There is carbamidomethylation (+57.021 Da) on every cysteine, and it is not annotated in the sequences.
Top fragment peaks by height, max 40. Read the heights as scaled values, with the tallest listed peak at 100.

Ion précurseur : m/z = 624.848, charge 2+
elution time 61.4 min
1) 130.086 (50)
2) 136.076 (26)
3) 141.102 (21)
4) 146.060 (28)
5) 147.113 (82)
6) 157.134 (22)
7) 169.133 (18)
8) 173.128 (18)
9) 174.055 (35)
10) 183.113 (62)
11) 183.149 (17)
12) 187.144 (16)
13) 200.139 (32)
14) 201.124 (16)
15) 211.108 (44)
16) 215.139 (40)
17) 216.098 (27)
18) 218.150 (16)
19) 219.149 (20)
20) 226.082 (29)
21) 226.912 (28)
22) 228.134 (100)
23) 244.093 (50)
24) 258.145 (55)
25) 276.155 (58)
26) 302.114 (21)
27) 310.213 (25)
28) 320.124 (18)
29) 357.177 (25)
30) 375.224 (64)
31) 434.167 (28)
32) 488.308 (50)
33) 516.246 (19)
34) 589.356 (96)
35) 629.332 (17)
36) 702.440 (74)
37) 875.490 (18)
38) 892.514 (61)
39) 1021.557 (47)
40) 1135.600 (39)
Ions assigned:
147.113: y1
276.155: y2
375.224: y3
488.308: y4
589.356: y5
702.440: y6
892.514: y7
1021.557: y8
1135.600: y9
228.134: b2
357.177: b3
130.086: y1-NH3
258.145: y2-H2O
875.490: y7-NH3
211.108: b2-NH3
200.139: a2
187.144: internal-LT-CO
215.139: internal-LT
216.098: internal-NE-CO
226.082: internal-NE-H2O
244.093: internal-NE
302.114: internal-EW(+3.99)-H2O
320.124: internal-EW(+3.99)
434.167: internal-NEW(+3.99)
Likeliest peptide: INEW(+3.99)LTLVEK
ID confidence: 90%
Close rivals: n/a
Modified residues: oxidation to kynurenine on W4 | Formula: C57H93N13O18 | Share of listed intensity explained: 74% | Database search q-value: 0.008

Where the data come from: Digestion: trypsin. Acquired on Orbitrap Exploris 480 with HCD.